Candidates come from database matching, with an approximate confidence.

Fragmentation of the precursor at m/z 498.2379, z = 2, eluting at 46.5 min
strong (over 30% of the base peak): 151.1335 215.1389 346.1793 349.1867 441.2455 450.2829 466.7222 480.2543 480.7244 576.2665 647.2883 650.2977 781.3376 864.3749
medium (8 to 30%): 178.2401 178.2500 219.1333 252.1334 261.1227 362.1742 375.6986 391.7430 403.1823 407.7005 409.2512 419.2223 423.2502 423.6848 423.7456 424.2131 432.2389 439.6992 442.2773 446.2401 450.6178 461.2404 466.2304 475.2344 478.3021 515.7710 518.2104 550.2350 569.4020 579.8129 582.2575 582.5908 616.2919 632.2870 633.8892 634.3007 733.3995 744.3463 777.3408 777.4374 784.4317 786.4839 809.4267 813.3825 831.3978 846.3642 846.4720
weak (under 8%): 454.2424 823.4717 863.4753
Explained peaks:
- 215.1389: y2 +PV
- 362.1742: y3 +M(+15.99)
- 550.2350: y5 +GM
- 647.2883: y6 +P
- 744.3463: y7 +P
- 252.1334: b3 +GPP
- 349.1867: b4 +P
- 446.2401: b5 +P
- 634.3007: b7 +GM
- 781.3376: b8 +M(+15.99)
- 616.2919: b7-H2O
Peptide: GPPPPGMM(+15.99)PV (0.55); else GPPPPGM(+15.99)MPV (0.40)
Source protein: U1 small nuclear ribonucleoprotein C (SNRPC, P09234)
Observed mass: 994.461 Da

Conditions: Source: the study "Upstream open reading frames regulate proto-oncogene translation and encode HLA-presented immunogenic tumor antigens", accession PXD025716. Source organism: Homo sapiens. HLA class I immunoaffinity purification with pan-HLA antibody W6/32 from CD34-enriched progenitor cells; peptides separated on 25 cm PepMap nano-LC column, 90 min gradient, Orbitrap Fusion Lumos, data-dependent top-speed CID, m/z 400–650. Sample details: material: CD34-enriched hematopoietic progenitor cells from mobilized blood; clinical group: benign (no hematological malignancy); extract: HLA class I peptides (W6/32 immunoaffinity); method: nano-LC-MS/MS, Orbitrap Fusion Lumos, CID, positive. Digestion protocol: none (no protease). Method used for fragmentation: CID.